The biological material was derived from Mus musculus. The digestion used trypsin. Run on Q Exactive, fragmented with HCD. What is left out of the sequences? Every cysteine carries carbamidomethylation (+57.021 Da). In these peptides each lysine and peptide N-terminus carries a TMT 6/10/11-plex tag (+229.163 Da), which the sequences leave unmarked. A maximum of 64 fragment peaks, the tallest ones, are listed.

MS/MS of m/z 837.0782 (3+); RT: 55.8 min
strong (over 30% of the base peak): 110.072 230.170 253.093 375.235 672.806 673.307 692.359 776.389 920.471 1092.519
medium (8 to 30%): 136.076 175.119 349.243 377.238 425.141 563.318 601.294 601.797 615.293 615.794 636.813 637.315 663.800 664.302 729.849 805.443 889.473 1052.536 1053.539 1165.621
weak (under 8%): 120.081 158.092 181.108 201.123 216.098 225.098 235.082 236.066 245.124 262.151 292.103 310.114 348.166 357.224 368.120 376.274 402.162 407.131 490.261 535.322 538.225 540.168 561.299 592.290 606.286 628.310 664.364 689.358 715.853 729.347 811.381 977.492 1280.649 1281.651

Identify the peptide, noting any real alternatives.
FWELDGDHDLYISQADLSR - 0.99

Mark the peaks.
- y1, 175.119
- y2, 262.151
- y3, 375.235
- y4, 490.261
- y5, 561.299
- y6, 689.358
- y7, 776.389
- y8, 889.473
- y9, 1052.536
- y10, 1165.621
- y11, 1280.649
- b1, 377.238
- b2, 563.318
- b3, 692.359
- b4, 805.443
- b5, 920.471
- b6, 977.492
- b7, 1092.519
- b8^2+, 615.293
- b9^2+, 672.806
- b10^2+, 729.347
- y1-NH3, 158.092
- y2-NH3, 245.124
- y3-H2O, 357.224
- b8-H2O^2+, 606.286
- b9-H2O^2+, 663.800
- a1, 349.243
- a2, 535.322
- a3, 664.364
- internal IS, 201.123
- internal SQ, 216.098
- internal DH-CO, 225.098
- internal DH, 253.093
- internal GDH, 310.114
- internal DHD, 368.120
- internal SQAD, 402.162
- internal DGDH, 425.141
- Imm-H, 110.072
- Imm-F, 120.081
- Imm-Y, 136.076
- intact tag, 230.170
- b8^2+ M+1, 615.794
- b9-H2O^2+ M+1, 664.302
- b9^2+ M+1, 673.307
- b10^2+ M+1, 729.849
- y9 M+1, 1053.539
- y11 M+1, 1281.651

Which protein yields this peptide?
3222402P14Rik protein (Ppp2r3a, B2RXC8), residues 906 to 924.